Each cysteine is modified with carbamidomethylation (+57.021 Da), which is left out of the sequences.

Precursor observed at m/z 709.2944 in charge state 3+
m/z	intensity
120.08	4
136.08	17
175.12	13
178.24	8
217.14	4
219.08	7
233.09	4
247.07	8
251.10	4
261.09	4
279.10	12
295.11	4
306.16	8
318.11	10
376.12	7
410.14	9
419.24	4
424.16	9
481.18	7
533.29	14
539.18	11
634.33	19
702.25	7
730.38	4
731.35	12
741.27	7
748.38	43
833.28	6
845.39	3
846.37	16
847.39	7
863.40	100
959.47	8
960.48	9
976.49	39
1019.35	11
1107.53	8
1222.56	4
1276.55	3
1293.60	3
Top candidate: YDMEYMADMLDNTNLMR [99%]
Modifications: none; Calculated monoisotopic mass: 2124.8625 Da; Intensity explained: 90%; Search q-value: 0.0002; Residues the ladder does not order: Y1-D2
What each peak is: 136.08 = imm. Y; 175.12 = y(1); 219.08 = internal DM-CO; 247.07 = internal DM; 251.10 = a(2); 261.09 = b(2)-H2O; 279.10 = b(2); 295.11 = internal YM; 306.16 = y(2); 318.11 = internal MAD; 376.12 = internal DME; 410.14 = b(3); 419.24 = y(3); 424.16 = internal MEY; 481.18 = internal YMAD; 533.29 = y(4); 539.18 = b(4); 634.33 = y(5); 702.25 = b(5); 730.38 = y(6)-H2O; 731.35 = y(6)-NH3; 748.38 = y(6); 833.28 = b(6); 845.39 = y(7)-H2O; 846.37 = y(7)-NH3; 863.40 = y(7); 959.47 = y(8)-NH3; 976.49 = y(8); 1019.35 = b(8); 1107.53 = y(9); 1222.56 = y(10); 1293.60 = y(11)

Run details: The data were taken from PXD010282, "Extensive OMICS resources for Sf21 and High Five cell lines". The study's record names Spodoptera frugiperda and Trichoplusia ni. Sample conditions: strain: High Five; material: cells; extract: tryptic peptides, high pH reversed-phase prefractionated; method: MaxQuant Andromeda peak list, HCD FTMS. The protease used was trypsin. Charge deconvolution was applied to those fragments whose charge was readable.